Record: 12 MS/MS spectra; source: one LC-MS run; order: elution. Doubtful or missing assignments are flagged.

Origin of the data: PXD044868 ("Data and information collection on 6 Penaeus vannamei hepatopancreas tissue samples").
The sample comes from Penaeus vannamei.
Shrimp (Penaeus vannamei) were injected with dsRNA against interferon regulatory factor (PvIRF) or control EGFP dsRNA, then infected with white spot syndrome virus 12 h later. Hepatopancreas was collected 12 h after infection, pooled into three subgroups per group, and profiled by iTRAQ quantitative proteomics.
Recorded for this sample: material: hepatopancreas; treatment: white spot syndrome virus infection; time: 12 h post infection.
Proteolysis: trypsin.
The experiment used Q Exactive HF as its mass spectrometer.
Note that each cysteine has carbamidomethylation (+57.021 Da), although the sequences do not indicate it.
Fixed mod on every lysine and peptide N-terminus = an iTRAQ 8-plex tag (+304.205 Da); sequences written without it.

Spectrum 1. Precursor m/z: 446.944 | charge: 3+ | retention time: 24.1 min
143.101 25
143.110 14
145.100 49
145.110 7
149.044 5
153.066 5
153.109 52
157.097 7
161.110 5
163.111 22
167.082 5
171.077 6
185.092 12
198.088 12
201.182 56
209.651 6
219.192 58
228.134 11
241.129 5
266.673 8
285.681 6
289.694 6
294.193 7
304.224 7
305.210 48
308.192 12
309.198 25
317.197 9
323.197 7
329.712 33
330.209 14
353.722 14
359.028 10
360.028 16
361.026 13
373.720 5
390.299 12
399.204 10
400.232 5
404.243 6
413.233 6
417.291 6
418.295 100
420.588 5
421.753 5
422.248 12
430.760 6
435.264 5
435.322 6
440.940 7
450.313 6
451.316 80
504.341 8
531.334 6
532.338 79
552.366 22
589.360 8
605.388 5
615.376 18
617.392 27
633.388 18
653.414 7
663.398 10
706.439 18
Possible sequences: {"LNTAT[Dehydrated]TK": "85%", "anything else": "15%"}
Measured neutral mass: 1337.810 Da
Peaks accounted for:
- 451.32: y1
- 552.37: y2
- 706.44: y4
- 353.72: y4^2
- 404.24: y5^2
- 418.30: b1
- 532.34: b2
- 633.39: b3
- 617.39: y3-H2O
- 309.20: y3-H2O^2
- 615.38: b3-H2O
- 390.30: a1
- 504.34: a2
- 605.39: a3
- 440.94: precursor-H2O^3
- 305.21: intact tag

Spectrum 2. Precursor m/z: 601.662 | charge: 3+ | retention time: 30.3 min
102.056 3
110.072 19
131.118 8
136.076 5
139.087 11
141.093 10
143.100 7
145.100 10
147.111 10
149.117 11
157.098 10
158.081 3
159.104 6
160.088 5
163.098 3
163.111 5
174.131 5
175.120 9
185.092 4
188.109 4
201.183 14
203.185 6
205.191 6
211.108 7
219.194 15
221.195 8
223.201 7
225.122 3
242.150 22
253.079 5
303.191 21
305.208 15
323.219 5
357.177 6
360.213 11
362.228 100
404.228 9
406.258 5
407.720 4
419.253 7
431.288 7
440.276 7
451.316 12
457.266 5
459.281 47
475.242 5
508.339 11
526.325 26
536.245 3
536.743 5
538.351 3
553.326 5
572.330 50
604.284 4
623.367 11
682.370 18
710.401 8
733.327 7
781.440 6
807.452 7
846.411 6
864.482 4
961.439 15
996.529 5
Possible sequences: {"TFEVTNPSN[Deamidated]GK": "90%"}
Protein match: Succinate-semialdehyde dehydrogenase (C7M84_004130, A0A423TLB5); Measured neutral mass: 1801.964 Da
Peaks accounted for:
- 451.32: y1
- 508.34: y2
- 623.37: y3
- 710.40: y4
- 807.45: y5
- 404.23: y5^2
- 406.26: b1
- 553.33: b2
- 682.37: b3
- 781.44: b4
- 996.53: b6
- 864.48: b5-H2O
- 102.06: immonium E

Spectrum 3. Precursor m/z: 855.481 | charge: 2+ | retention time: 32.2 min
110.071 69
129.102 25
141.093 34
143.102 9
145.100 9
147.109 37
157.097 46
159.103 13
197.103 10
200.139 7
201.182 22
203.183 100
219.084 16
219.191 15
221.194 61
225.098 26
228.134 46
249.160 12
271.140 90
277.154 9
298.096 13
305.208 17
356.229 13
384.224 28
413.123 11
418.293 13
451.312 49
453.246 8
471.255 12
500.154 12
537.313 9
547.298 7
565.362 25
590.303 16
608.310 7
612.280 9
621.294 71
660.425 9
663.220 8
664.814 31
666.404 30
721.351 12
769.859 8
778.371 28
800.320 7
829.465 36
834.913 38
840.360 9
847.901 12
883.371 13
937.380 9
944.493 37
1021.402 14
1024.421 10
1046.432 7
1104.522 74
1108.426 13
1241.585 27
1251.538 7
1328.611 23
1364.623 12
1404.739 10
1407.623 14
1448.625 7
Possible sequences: no confident match
Measured neutral mass: 1708.947 Da

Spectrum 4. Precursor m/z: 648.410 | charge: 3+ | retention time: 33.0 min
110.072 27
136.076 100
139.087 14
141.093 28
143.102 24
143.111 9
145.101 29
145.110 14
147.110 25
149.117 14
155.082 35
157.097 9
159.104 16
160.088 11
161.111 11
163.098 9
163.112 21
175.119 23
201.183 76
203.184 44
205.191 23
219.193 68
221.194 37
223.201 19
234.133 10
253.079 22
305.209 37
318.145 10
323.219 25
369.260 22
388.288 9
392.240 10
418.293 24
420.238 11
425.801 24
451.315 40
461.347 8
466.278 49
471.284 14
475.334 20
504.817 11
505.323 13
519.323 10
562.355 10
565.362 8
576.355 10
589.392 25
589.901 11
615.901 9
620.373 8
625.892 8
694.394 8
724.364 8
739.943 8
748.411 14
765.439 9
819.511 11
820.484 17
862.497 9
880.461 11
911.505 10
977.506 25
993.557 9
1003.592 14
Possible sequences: {"KLVLDAENK isolated at M+1": "99%"}
Protein match: E3 ubiquitin-protein ligase hyd (C7M84_017721, A0A3R7PF74); Measured neutral mass: 1942.208 Da (M+1 peak)
Peaks accounted for:
- 451.32: y1
- 565.36: y2
- 694.39: y3
- 765.44: y4
- 880.46: y5
- 993.56: y6
- 369.26: b1^2
- 425.80: b2^2
- 475.33: b3^2
- 589.39: b5^2
- 748.41: y4-NH3
- 615.90: b6-H2O^2

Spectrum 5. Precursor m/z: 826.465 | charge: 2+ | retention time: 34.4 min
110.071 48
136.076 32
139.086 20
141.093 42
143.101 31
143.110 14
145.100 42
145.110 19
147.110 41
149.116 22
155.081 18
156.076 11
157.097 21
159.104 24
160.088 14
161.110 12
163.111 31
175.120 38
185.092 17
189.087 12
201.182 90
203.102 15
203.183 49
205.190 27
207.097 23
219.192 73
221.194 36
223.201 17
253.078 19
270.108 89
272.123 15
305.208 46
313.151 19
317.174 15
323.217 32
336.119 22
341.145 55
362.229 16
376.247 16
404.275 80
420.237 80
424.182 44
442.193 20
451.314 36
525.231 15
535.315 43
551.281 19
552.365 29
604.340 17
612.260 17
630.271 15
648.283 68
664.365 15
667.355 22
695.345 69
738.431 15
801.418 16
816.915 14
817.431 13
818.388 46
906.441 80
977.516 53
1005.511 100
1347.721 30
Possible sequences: {"N[Deamidated]MIHIADTK": "85%", "anything else": "15%"}
Protein match: Eukaryotic translation initiation factor 3 subunit L (C7M84_009769, A0A3R7PHG7); Measured neutral mass: 1650.915 Da
Peaks accounted for:
- 451.31: y1
- 552.37: y2
- 738.43: y4
- 420.24: b1
- 551.28: b2
- 664.37: b3
- 801.42: b4
- 110.07: immonium H

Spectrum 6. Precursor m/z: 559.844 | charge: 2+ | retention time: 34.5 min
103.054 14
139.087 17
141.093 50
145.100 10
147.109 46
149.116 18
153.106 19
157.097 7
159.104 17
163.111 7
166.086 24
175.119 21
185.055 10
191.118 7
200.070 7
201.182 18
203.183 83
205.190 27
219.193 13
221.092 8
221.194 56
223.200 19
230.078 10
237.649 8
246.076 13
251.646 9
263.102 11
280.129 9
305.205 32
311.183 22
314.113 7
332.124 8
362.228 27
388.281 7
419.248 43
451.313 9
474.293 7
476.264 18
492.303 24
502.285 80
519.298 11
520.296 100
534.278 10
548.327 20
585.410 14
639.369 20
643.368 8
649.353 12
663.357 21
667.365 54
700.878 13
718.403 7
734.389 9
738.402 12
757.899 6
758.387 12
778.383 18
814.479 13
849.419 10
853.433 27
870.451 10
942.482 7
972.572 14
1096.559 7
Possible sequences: unknown
Measured neutral mass: 1117.673 Da

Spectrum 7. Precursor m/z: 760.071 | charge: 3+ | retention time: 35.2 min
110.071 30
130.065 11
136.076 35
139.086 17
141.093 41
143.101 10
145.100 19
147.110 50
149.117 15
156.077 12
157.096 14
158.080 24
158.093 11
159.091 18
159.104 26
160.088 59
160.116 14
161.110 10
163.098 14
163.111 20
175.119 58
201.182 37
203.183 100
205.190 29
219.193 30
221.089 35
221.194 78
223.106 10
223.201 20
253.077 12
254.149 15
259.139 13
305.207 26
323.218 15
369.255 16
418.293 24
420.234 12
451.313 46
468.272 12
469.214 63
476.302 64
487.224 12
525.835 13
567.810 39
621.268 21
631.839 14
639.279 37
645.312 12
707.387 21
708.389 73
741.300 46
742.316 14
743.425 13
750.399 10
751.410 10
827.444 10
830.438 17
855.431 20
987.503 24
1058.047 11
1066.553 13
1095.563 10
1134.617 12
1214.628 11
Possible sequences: {"YQRPGLDQWSYEK": "60%", "anything else": "40%"}
Measured neutral mass: 2277.191 Da
Peaks accounted for:
- 451.31: y1
- 743.43: y3
- 830.44: y4
- 468.27: b1
- 1134.62: b7
- 567.81: b7^2
- 631.84: b8^2
- 136.08: immonium Y
- 159.09: immonium W

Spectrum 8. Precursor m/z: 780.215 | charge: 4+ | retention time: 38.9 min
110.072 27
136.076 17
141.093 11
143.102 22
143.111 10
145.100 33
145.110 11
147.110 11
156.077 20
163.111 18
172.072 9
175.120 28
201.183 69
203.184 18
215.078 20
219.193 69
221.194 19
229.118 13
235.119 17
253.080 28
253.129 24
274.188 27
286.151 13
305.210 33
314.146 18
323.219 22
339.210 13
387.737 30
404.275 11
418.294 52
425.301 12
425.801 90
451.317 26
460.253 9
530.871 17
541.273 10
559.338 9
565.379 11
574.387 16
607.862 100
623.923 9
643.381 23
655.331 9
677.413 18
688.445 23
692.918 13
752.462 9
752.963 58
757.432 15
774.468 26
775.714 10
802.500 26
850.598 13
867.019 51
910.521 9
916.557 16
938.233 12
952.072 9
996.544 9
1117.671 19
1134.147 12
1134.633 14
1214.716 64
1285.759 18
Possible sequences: {"LKPLSVEEVEVAPPQKGEVR isolated at M+1": "99%"}
Protein match: S-(hydroxymethyl)glutathione dehydrogenase (C7M84_023833, A0A423U2V1); Measured neutral mass: 3116.831 Da (M+1 peak)
Peaks accounted for:
- 175.12: y1
- 274.19: y2
- 460.25: y4
- 1117.67: y7
- 559.34: y7^2
- 1214.72: y8
- 607.86: y8^2
- 1285.76: y9
- 643.38: y9^2
- 692.92: y10^2
- 757.43: y11^2
- 1134.15: y18^2
- 418.29: b1
- 850.60: b2
- 425.80: b2^2
- 530.87: b4^2
- 574.39: b5^2
- 623.92: b6^2
- 688.45: b7^2
- 752.96: b8^2
- 802.50: b9^2
- 867.02: b10^2
- 916.56: b11^2
- 952.07: b12^2
- 565.38: b5-H2O^2
- 775.71: precursor-NH3^4
- 229.12: internal VE
- 655.33: internal PLSVEE

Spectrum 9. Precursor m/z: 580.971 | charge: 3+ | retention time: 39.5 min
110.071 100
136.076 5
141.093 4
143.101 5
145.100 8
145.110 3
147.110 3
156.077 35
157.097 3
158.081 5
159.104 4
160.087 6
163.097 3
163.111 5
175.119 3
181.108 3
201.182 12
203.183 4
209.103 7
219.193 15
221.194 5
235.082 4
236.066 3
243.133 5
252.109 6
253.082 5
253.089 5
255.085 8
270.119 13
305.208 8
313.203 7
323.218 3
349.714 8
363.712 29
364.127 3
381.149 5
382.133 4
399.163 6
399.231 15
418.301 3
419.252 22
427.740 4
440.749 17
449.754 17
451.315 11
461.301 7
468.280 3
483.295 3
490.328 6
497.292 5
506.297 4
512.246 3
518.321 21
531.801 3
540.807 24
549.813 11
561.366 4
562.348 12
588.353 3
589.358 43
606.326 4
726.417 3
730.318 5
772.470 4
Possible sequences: {"NVAHATISMIENH": "99%"}
Protein match: Failed axon connections (C7M84_024465, A0A3R7SYW9); Measured neutral mass: 1739.891 Da
Peaks accounted for:
- 156.08: y1
- 270.12: y2
- 399.16: y3
- 512.25: y4
- 730.32: y6
- 419.25: b1
- 518.32: b2
- 589.36: b3
- 726.42: b4
- 363.71: b4^2
- 399.23: b5^2
- 449.75: b6^2
- 506.30: b7^2
- 549.81: b8^2
- 252.11: y2-H2O
- 253.09: y2-NH3
- 381.15: y3-H2O
- 382.13: y3-NH3
- 440.75: b6-H2O^2
- 497.29: b7-H2O^2
- 540.81: b8-H2O^2
- 606.33: b9-H2O^2
- 490.33: a2
- 561.37: a3
- 181.11: internal AH-CO
- 209.10: internal AH
- 243.13: internal IE
- 110.07: immonium H

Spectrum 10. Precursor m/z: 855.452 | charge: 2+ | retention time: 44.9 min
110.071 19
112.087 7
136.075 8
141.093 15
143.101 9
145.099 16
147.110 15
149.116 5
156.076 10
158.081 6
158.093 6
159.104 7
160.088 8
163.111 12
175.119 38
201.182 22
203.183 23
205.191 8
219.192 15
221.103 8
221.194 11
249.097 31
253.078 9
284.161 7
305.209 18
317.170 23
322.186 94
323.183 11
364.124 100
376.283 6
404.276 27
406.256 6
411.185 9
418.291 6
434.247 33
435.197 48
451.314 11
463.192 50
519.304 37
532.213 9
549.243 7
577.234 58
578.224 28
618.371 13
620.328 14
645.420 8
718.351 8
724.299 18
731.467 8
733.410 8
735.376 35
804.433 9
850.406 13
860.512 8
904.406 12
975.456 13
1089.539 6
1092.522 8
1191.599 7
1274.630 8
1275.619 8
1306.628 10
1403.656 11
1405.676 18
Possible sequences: {"VDVLEN[Deamidated]QAVDFR": "99%"}
Protein match: Glutathione S-transferase (C7M84_002351, A0A423TR82); Measured neutral mass: 1708.889 Da
Peaks accounted for:
- 175.12: y1
- 322.19: y2
- 735.38: y6
- 850.41: y7
- 1092.52: y9
- 1191.60: y10
- 1306.63: y11
- 404.28: b1
- 519.30: b2
- 618.37: b3
- 731.47: b4
- 860.51: b5
- 158.09: y1-NH3
- 718.35: y6-NH3
- 376.28: a1
- 112.09: immonium R-NH3

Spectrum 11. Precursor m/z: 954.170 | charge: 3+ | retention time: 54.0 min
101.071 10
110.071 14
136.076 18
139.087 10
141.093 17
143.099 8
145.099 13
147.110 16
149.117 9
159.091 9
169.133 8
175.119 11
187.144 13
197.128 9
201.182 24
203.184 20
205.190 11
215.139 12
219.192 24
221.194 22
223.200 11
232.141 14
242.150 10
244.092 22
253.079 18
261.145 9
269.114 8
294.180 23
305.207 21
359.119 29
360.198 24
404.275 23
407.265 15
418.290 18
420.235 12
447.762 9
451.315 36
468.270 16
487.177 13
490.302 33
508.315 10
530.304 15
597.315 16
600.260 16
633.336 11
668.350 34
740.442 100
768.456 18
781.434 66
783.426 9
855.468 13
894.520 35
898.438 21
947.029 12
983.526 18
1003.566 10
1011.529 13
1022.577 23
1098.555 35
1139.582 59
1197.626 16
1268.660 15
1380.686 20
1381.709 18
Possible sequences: {"YEAILQNEDVIAVN[Deamidated]QDPLGIQGR": "98%"}
Protein match: Alpha-galactosidase (C7M84_008819, A0A3R7M4M2); Measured neutral mass: 2859.488 Da
Peaks accounted for:
- 175.12: y1
- 232.14: y2
- 360.20: y3
- 530.30: y5
- 740.44: y7
- 855.47: y8
- 983.53: y9
- 1098.56: y10
- 1197.63: y11
- 1268.66: y12
- 468.27: b1
- 597.32: b2
- 668.35: b3
- 781.43: b4
- 894.52: b5
- 1022.58: b6
- 1380.69: b9
- 359.12: internal NED
- 487.18: internal QNED
- 101.07: immonium Q
- 136.08: immonium Y

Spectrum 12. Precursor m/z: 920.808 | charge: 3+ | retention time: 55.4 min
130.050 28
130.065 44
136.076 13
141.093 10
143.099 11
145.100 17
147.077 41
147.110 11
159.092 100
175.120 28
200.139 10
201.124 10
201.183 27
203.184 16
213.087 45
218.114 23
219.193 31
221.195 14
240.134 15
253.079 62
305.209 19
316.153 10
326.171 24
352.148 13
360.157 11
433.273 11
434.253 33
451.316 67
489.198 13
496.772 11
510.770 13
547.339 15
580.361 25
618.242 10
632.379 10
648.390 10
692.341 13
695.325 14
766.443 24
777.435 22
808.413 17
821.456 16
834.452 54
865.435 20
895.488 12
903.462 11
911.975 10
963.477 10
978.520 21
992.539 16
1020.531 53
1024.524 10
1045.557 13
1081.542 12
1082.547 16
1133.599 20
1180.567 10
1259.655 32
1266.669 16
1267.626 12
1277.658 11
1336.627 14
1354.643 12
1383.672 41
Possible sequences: {"ELTEGWLGSVPDFEEWEK isolated at M+1": "99%"}
Protein match: Putative tyrosine-protein kinase BAZ1B (C7M84_013566, A0A3R7QI89); Measured neutral mass: 2759.402 Da (M+1 peak)
Peaks accounted for:
- 451.32: y1
- 580.36: y2
- 766.44: y3
- 895.49: y4
- 1024.52: y5
- 1383.67: y8
- 692.34: y8^2
- 963.48: y13^2
- 434.25: b1
- 547.34: b2
- 648.39: b3
- 777.44: b4
- 834.45: b5
- 1020.53: b6
- 1133.60: b7
- 1277.66: b9
- 1259.66: b9-H2O
- 992.54: a6
- 360.16: internal PDF
- 489.20: internal PDFE
- 618.24: internal PDFEE
- 159.09: immonium W